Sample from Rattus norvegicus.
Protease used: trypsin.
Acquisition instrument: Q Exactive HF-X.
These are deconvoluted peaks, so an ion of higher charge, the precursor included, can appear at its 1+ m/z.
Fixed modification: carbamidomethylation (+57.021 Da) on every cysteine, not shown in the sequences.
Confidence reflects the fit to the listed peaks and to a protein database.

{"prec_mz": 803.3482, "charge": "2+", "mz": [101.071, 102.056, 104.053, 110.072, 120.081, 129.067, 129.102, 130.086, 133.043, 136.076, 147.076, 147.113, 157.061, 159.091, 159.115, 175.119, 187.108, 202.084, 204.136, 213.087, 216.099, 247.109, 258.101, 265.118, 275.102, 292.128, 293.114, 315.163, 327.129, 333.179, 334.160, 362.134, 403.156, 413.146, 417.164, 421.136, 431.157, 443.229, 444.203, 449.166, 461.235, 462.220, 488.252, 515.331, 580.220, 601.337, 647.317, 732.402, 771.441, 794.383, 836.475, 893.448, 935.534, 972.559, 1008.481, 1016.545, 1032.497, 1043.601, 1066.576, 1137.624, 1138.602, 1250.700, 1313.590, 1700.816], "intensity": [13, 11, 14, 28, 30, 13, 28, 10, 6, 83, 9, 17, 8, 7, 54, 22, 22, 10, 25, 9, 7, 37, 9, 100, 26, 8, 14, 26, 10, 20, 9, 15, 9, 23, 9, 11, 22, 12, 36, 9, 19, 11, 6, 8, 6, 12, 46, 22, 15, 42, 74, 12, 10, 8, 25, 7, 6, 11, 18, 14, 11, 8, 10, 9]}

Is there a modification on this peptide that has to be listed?
No reportable modification.

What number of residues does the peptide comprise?
Residues: 13.

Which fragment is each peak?
147.113  y1
204.136  y2
333.179  y3
461.235  y4
647.317  y5
794.383  y6
893.448  y7
1008.481  y8
1313.590  y11
293.114  b2
129.102  y1-H2O
130.086  y1-NH3
187.108  y2-NH3
315.163  y3-H2O
443.229  y4-H2O
444.203  y4-NH3
275.102  b2-H2O
362.134  b3-H2O
449.166  b4-H2O
102.056  a1
265.118  a2
101.071  immonium Q
104.053  immonium M
120.081  immonium F
136.076  immonium Y
159.091  immonium W

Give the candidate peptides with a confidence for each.
EYSSMDVFWQEGK [almost certain]

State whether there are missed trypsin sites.
No missed cleavages.